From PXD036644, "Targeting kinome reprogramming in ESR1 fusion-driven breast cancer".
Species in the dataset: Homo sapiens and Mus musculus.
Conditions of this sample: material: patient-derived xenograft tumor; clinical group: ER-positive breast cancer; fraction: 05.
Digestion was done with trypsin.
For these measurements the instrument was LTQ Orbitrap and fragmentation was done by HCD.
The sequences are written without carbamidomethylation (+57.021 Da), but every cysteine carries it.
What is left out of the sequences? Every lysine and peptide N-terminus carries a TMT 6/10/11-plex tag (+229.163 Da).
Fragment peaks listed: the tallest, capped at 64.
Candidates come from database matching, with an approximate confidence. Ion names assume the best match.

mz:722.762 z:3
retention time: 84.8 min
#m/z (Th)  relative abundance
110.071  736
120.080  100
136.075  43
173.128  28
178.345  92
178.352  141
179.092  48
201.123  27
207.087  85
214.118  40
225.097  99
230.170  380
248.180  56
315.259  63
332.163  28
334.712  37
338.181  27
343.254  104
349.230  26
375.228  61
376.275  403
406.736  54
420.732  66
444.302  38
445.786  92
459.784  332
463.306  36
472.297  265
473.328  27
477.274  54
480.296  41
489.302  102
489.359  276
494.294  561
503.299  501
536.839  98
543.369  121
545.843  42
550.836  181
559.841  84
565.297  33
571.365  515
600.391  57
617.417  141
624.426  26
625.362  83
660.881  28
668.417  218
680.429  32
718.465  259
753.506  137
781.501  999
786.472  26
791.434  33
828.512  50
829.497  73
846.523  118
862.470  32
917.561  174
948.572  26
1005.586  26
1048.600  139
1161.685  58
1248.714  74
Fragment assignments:
  376.28 y1 +K
  489.36 y2 +L
  617.42 y3 +Q
  718.47 y4 +T
  846.52 y5 +Q
  917.56 y6 +A
  1048.60 y7 +M
  1161.69 y8 +L
  1248.71 y9 +S
  343.25 b1 +I
  472.30 b2 +E
  571.37 b3 +V
  668.42 b4 +P
  781.50 b5 +L
  459.78 b6 2+ +H
  1005.59 b7 +S
  503.30 b7 2+
  559.84 b8 2+ +L
  625.36 b9 2+ +M
  660.88 b10 2+ +A
  600.39 y3-NH3
  828.51 y5-H2O
  829.50 y5-NH3
  494.29 b7-H2O 2+
  550.84 b8-H2O 2+
  315.26 a1
  444.30 a2
  543.37 a3
  753.51 a5
  173.13 internal SL-CO
  201.12 internal SL
  207.09 internal HS-H2O
  225.10 internal HS
  332.16 internal SLM
  338.18 internal LHS
  110.07 Imm-H
  230.17 tag ion
First choice: IEVPLHSLMAQTQLK, high, 99%
PTMs: only the fixed ones | Molecular formula: C92[13C]8H170N22[15N]2O26S | Backbone bonds with an ion: 14 of 14 | Precursor neutral mass: 2165.264 Da